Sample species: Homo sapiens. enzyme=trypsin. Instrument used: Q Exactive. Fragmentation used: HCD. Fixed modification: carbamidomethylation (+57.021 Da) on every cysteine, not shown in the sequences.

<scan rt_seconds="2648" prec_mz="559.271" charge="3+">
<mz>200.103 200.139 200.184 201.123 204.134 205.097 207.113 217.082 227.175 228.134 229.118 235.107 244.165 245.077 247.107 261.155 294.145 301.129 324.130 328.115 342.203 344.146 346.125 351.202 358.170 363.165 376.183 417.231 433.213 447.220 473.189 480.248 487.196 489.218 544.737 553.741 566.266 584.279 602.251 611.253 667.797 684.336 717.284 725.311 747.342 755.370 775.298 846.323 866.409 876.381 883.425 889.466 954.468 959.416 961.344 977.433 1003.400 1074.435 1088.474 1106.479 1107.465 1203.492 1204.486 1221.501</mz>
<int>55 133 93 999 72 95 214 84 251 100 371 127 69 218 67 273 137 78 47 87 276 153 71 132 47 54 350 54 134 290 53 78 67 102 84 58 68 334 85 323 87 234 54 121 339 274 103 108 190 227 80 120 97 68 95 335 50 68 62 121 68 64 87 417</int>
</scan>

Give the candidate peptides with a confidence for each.
#1 LLDIDETEYHADGGK [99%]

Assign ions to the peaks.
int. LD-CO	201.123
y2	204.134
int. DE-CO	217.082
b2	227.175
int. LD	229.118
int. DE	245.077
y3	261.155
int. YH	301.129
int. HAD	324.130
int. DET-H2O	328.115
b3	342.203
int. DID	344.146
int. DET	346.125
y4-H2O	358.170
y4	376.183
y5	447.220
int. DIDE	473.189
int. YHAD	487.196
y9 2+	489.218
y10-H2O 2+	544.737
y10 2+	553.741
y6-H2O	566.266
y6	584.279
y11-H2O 2+	602.251
y11 2+	611.253
y12 2+	667.797
y13 2+	725.311
y7	747.342
y8	876.381
y9-H2O	959.416
y9	977.433
y10-H2O	1088.474
y10	1106.479
y11-H2O	1203.492
y11-NH3	1204.486
y11	1221.501

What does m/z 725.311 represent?
The peak at m/z 725.311 belongs to y13 2+, i.e. the last 13 residues (DIDETEYHADGGK), charge 2+.

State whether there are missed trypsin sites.
Zero missed sites.

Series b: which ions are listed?
b2 and b3.

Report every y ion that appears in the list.
y2, y3, y4, y5, y6, y7, y8, y9, y10, y11, y12 and y13.